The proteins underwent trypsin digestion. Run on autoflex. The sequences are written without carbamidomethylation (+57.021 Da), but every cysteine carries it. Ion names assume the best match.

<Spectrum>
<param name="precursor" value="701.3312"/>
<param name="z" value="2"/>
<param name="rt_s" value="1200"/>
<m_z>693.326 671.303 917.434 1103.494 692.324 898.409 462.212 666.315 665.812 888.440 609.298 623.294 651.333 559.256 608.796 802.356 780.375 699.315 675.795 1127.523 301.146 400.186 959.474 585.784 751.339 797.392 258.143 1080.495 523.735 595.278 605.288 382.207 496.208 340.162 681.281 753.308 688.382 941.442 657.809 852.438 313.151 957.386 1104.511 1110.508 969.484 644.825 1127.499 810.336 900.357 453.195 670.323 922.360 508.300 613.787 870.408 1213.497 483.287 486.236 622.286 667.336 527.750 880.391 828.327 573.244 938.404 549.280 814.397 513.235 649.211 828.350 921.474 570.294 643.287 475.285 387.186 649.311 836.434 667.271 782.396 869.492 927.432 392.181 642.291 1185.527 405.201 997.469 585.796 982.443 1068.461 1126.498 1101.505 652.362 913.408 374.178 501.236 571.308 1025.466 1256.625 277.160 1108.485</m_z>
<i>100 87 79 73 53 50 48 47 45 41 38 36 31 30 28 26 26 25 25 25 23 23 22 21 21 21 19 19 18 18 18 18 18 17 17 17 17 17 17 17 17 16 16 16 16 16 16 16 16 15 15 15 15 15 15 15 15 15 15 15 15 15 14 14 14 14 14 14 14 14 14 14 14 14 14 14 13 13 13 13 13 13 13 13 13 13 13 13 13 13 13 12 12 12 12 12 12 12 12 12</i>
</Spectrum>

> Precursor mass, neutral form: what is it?
1400.648 Da, where the mass equals 2 times (m/z − 1.00728).

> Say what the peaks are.
y_3 405.201, y_5 651.333, y_6 780.375, y_7 917.434, y_8^2 523.735, y_9 1103.494, y_10^2 608.796, y_11^2 665.812, b_6 622.286, b_7 751.339, b_8 898.409, b_9 997.469, b_10 1126.498, y_2-H2O 258.143, y_3-H2O 387.186, b_8-H2O 880.391, b_10-H2O 1108.485, a_8 870.408, prec-H2O^2 692.324, y_10^2 iso1 609.298, y_11^2 iso1 666.315, b_10 iso1 1127.499

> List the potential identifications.
ANLGEHEFVEEK
Certainty: very strong, 99%

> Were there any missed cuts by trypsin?
Count: 0.